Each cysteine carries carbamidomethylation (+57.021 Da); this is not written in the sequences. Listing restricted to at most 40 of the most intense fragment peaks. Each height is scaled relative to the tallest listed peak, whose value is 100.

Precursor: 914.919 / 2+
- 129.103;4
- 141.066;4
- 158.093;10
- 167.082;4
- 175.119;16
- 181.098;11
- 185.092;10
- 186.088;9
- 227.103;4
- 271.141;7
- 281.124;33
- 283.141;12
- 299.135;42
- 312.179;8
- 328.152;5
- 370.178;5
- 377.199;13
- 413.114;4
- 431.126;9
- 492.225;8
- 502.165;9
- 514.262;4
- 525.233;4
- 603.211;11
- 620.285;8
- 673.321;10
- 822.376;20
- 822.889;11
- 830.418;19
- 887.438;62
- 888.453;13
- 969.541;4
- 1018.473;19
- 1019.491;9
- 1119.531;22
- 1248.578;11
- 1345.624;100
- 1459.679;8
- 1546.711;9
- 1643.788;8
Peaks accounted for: 175.119 y1 +R, 377.199 y3 +AM, 492.225 y4 +D, 620.285 y5 +Q, 830.418 y7 +PI, 887.438 y8 +G, 1018.473 y9 +M, 1119.531 y10 +T, 1248.578 y11 +E, 1345.624 y12 +P, 673.321 y12 2+, 1459.679 y13 +N, 1546.711 y14 +S, 822.376 y15 2+ +P, 186.088 b2 +NA, 283.141 b3 +P, 370.178 b4 +S, 158.093 a2, 167.082 int PS-H2O, 185.092 int PS, 227.103 int PE, 281.124 int PSN-H2O, 299.135 int PSN, 328.152 int PET, 525.233 int PSNPE
Candidates, best first:
  NAPSNPETMGPIQDAMR (99%)
PTMs: none
Calculated monoisotopic mass: 1827.8244 Da
Explained intensity: 80%
Cleavages seen: 13 of 16
From protein: Glycerol-3-phosphate acyltransferase (MXAN_3288, Q1D786)
Residues: 605-621
Protein's organism: Myxococcus xanthus
Neutral mass: 1827.823 Da

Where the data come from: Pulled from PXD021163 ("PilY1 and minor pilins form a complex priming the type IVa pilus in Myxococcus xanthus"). The sample under study is from Myxococcus xanthus DK 1622. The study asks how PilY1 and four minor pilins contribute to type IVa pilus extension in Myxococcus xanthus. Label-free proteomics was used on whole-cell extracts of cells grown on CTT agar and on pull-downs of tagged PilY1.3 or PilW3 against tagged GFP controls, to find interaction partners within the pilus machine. Recorded for this sample: strain: DK1622 derivative. The peptides result from digestion with trypsin. Tandem mass spectra were obtained on Q Exactive.